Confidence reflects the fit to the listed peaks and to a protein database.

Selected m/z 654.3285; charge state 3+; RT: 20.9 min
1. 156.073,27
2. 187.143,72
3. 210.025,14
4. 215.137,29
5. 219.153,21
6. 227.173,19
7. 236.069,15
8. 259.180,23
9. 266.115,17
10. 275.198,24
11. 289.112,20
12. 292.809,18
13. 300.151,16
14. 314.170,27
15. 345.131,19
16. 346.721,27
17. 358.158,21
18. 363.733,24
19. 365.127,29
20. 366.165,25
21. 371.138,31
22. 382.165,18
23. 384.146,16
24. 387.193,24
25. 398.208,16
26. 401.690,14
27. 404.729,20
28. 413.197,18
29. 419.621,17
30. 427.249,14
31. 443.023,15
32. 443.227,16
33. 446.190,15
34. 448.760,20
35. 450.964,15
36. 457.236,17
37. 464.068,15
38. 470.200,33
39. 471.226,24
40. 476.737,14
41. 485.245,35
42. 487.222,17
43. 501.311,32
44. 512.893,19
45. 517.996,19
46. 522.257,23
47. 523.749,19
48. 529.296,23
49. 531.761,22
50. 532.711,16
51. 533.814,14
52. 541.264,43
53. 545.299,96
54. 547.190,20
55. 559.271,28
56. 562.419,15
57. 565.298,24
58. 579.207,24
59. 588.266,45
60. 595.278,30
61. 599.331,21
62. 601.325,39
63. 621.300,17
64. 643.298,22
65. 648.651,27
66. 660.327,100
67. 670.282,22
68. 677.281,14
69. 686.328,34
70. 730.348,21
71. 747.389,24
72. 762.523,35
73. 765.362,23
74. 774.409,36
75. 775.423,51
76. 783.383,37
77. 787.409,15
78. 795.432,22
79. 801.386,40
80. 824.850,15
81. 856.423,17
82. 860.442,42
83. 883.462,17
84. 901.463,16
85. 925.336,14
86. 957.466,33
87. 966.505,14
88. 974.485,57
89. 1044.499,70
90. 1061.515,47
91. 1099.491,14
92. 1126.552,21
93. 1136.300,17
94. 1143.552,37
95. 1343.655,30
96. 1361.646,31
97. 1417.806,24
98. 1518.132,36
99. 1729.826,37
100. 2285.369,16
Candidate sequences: {"TIADSIAEVSNSIDEIQR": "highly likely"}
Theoretical neutral mass: 1959.9749 Da
Intensity explained: 34%
From protein: Sensory rhodopsin I transducer (htr1, P0DMI3)
Location: 422-439
Stretches of unproven order: T1-I2, D4-E8, S12-I13, E15-R18
Labelled peaks: 660.327 is y5, 545.299 is y4, 187.143 is a2, 1044.499 is y9-NH3, 974.485 is y8, 1061.515 is y9, 860.442 is y7, 801.386 is b8, 783.383 is b8-H2O, 1729.826 is y16-NH3, 1143.552 is y10-NH3, 957.466 is y8-NH3, 215.137 is b2, 559.271 is y15+++, 314.170 is int IAE, 648.651 is p-NH3+++, 522.257 is y9-H2O++, 643.298 is y5-NH3, 358.158 is int IDE, 289.112 is int SNS, 300.151 is int IAD

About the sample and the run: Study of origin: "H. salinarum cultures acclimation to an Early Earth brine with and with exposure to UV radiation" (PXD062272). The sample was prepared from Halobacterium salinarum NRC-1. The study tests whether acclimation of Halobacterium salinarum to Early Earth and Mars analogue brines changes cell envelope composition and affects how well envelope proteins survive UV irradiation in brine. Cell envelope extracts from control and brine-acclimated cultures were incubated in a chaotropic brine (E2), with or without UV exposure, and their proteins were profiled by LC-MS/MS. Sample details: strain: NRC-1; material: cell envelope extract; extract: cell envelope proteins, tryptic digest. Proteins were cut into peptides with trypsin. MS instrument: maXis.